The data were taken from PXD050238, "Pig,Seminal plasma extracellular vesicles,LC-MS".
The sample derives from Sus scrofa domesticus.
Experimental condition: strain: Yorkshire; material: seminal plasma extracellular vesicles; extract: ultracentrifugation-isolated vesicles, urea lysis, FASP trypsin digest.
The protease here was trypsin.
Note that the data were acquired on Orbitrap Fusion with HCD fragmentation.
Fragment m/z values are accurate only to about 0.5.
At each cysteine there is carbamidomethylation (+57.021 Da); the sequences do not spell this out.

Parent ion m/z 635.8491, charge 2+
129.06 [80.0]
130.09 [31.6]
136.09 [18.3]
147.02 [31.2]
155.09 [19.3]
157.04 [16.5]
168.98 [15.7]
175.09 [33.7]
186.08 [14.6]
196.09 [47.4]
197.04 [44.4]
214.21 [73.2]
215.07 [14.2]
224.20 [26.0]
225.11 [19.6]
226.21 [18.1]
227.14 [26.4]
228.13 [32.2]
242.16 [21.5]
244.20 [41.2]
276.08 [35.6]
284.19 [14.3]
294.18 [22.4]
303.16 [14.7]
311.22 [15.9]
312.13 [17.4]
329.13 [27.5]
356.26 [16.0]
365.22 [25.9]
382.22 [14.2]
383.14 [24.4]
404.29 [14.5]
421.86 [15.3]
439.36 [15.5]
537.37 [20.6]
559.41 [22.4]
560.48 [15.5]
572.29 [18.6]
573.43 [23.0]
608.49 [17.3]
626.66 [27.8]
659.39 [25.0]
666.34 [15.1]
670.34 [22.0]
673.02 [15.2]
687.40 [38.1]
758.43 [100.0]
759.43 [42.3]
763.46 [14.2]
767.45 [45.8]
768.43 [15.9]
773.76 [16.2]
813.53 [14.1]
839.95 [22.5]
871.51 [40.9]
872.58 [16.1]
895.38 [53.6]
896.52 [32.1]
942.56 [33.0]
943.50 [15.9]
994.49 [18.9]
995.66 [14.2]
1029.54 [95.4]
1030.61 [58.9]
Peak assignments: 175.09 y1 +R, 303.16 y2 +Q, 559.41 y4 +QQ, 687.40 y5 +Q, 758.43 y6 +A, 871.51 y7 +L, 942.56 y8 +A, 1029.54 y9 +S, 242.16 b2 +QL, 329.13 b3 +S, 670.34 y5-NH3, 224.20 b2-H2O, 311.22 b3-H2O, 312.13 b3-NH3, 382.22 b4-H2O, 383.14 b4-NH3, 214.21 a2, 759.43 y6 M+1, 872.58 y7 M+1, 943.50 y8 M+1, 1030.61 y9 M+1
Possible peptides: {"QLSALAQQQQR": 0.99}
Modifications: none | Molecular formula: C52H91N19O18 | Mass error: +3.7 ppm | Matched intensity: 42% | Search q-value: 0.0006